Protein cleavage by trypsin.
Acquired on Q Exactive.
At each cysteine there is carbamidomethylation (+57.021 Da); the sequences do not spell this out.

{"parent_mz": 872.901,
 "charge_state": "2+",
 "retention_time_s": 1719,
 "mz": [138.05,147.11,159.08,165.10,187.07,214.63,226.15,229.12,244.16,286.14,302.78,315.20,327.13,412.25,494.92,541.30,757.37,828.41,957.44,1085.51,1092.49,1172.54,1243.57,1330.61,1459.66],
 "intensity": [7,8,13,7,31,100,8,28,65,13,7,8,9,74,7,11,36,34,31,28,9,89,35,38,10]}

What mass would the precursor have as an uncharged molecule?
1743.787 Da, found by subtracting 1.00728 from the m/z and multiplying the difference by 2.

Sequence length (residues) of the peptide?
Its length is 17 residues.

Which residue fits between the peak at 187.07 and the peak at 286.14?
A gap of 99.07 fits valine (V), residue mass 99.07.

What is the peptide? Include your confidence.
GEVESASQEASEEPAPK, confident

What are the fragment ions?
m/z 147.11: y1
m/z 244.16: y2
m/z 315.20: y3
m/z 412.25: y4
m/z 541.30: y5
m/z 757.37: y7
m/z 828.41: y8
m/z 957.44: y9
m/z 1085.51: y10
m/z 1172.54: y11
m/z 1243.57: y12
m/z 1330.61: y13
m/z 1459.66: y14
m/z 187.07: b2
m/z 286.14: b3
m/z 226.15: y2-H2O
m/z 159.08: a2
m/z 229.12: internal EV

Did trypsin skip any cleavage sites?
Missed sites: 0.

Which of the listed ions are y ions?
y1, y2, y3, y4, y5, y7, y8, y9, y10, y11, y12, y13 and y14.